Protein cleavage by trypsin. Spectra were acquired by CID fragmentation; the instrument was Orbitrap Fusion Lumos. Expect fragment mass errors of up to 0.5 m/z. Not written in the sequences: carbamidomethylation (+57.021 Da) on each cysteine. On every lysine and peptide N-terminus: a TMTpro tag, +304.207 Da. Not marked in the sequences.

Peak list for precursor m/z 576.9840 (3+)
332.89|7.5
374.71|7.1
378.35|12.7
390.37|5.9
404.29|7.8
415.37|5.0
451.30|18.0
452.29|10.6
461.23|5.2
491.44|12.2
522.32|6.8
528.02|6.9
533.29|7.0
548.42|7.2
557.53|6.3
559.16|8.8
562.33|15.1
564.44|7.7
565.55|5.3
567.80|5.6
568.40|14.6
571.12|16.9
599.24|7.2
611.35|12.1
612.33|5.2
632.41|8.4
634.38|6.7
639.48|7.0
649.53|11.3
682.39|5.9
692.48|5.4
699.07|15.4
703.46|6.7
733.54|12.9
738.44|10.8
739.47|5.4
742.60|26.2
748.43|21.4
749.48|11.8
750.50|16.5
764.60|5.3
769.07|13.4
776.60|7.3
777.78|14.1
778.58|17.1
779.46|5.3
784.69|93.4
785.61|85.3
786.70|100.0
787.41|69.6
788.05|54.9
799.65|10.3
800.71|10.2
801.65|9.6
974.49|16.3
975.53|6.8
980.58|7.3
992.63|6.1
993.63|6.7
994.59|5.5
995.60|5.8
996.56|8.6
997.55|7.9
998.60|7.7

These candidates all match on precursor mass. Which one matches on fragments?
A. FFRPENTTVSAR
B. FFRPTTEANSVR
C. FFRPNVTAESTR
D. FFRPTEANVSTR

The answer is FFRPENTTVSAR, option A. Tally of matched b and y ions: 17 for A, 9 for B, 9 for C and 9 for D.

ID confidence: 0.99
Marked peaks:
374.71 y7++
378.35 b3++
491.44 b5++
533.29 y5
548.42 b6++
571.12 precursor-H2O+++
634.38 y6
639.48 y11++
649.53 b8++
699.07 b9++
733.54 b10-H2O++
738.44 b3-NH3
739.47 b3-NH3 isotope
742.60 b10++
748.43 y7
749.48 y7 isotope
769.07 b11-H2O++
777.78 b11++
974.49 y9
975.53 y9 isotope